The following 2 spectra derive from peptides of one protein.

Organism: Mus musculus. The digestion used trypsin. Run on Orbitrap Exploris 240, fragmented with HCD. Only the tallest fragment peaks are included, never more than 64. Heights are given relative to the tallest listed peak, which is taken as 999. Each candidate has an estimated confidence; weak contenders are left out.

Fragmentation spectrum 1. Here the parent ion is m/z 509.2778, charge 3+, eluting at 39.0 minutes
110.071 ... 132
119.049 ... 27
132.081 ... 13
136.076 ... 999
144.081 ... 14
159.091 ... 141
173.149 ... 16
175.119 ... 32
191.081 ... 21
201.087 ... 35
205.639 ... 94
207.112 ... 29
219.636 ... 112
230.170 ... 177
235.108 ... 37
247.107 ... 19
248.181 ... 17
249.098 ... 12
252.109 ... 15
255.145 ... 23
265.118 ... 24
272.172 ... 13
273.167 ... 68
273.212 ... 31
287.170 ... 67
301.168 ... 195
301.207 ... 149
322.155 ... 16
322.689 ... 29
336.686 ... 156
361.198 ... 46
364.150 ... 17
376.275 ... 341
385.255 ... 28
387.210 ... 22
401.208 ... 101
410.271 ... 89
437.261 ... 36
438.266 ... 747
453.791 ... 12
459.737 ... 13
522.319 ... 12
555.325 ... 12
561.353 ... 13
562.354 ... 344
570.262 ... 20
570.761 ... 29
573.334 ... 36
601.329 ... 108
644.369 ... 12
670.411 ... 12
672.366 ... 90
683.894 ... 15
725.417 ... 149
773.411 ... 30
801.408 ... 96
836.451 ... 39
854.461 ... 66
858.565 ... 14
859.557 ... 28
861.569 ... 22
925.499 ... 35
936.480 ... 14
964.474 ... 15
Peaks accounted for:
376.28 y1
562.35 y2
725.42 y3
854.46 y4
925.50 y5
301.21 b1
438.27 b2
219.64 b2 2+
601.33 b3
301.17 b3 2+
672.37 b4
336.69 b4 2+
801.41 b5
401.21 b5 2+
964.47 b6
273.17 y2-NH3 2+
836.45 y4-H2O
273.21 a1
410.27 a2
573.33 a3
644.37 a4
773.41 a5
936.48 a6
201.09 internal AE
207.11 internal YA-CO
235.11 internal YA
364.15 internal YAE
110.07 H immonium
136.08 Y immonium
159.09 W immonium
230.17 tag ion
Top candidate: (+229.16)-AHYAEYWK(+229.16) - 99%

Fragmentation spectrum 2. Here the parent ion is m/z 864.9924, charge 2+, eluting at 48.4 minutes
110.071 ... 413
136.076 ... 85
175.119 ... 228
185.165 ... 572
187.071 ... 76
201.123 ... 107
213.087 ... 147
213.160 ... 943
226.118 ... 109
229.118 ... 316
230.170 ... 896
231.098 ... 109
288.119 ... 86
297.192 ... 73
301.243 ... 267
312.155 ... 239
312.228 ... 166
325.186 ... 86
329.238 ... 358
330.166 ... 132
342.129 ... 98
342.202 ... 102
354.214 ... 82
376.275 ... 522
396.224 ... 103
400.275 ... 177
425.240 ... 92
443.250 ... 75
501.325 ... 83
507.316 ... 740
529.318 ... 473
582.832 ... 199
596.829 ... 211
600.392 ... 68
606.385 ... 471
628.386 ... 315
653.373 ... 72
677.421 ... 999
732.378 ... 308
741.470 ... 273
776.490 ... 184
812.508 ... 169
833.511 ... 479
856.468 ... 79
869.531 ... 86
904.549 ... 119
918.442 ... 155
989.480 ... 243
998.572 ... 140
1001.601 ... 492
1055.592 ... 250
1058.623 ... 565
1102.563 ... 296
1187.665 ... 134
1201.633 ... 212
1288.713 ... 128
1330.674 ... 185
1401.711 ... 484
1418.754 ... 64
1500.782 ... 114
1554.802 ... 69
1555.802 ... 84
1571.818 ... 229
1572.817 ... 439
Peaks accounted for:
376.28 y1
507.32 y2
606.39 y3
677.42 y4
776.49 y5
833.51 y6
904.55 y7
1001.60 y8
1058.62 y9
1187.67 y10
1288.71 y11
213.16 b2
312.23 b3
185.17 a2
187.07 internal EG
201.12 internal VE-CO
213.09 internal ET-H2O
226.12 internal GPA
229.12 internal VE
231.10 internal ET
288.12 internal TEG
312.16 internal VET-H2O
325.19 internal PAGV
330.17 internal VET
342.20 internal LVE
396.22 internal PAGVA
443.25 internal LVET
230.17 tag ion
Top candidate: VLVETEGPAGVAVMK(+229.16) - 99%

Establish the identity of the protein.
Enoyl-CoA delta isomerase 1, mitochondrial (Eci1, P42125).

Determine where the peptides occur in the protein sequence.
VLVETEGPAGVAVMK (34-48), AHYAEYWK (106-113).

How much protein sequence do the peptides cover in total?
A total of 23 of 289 residues (8%).